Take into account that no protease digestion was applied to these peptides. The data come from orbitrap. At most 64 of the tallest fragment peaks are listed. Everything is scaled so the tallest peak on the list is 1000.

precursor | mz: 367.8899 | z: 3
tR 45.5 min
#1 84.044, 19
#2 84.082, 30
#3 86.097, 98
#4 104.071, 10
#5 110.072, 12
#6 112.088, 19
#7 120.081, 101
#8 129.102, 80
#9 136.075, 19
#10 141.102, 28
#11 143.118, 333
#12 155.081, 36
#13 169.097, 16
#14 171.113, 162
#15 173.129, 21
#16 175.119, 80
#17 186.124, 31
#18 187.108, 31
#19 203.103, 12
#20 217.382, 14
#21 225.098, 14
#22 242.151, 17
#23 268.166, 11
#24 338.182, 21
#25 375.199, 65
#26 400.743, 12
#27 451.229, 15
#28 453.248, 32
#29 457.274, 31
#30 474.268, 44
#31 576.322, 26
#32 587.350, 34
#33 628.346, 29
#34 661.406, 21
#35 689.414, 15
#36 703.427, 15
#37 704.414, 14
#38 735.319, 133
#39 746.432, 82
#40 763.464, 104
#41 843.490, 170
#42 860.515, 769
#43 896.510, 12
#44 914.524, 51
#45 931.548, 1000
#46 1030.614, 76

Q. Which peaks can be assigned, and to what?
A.
| m/z | ion |
|---|---|
| 931.55 | y8+ |
| 860.52 | y7+ |
| 143.12 | a2+ |
| 843.49 | y7-NH3+ |
| 171.11 | b2+ |
| 763.46 | y6+ |
| 86.10 | immonium L/I |
| 746.43 | y6-NH3+ |
| 175.12 | y1+ |
| 1030.61 | y9+ |
| 914.52 | y8-NH3+ |
| 155.08 | internal PG |
| 141.10 | internal AP-CO |
| 576.32 | y4-NH3+ |
| 338.18 | y2+ |
| 112.09 | immonium R-NH3 |
| 136.08 | immonium Y |
| 242.15 | b3+ |
| 169.10 | internal AP |
| 689.41 | y5-NH3+ |
| 268.17 | internal VAP |

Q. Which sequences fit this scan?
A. AVAPGLVRYR
P(correct): 0.99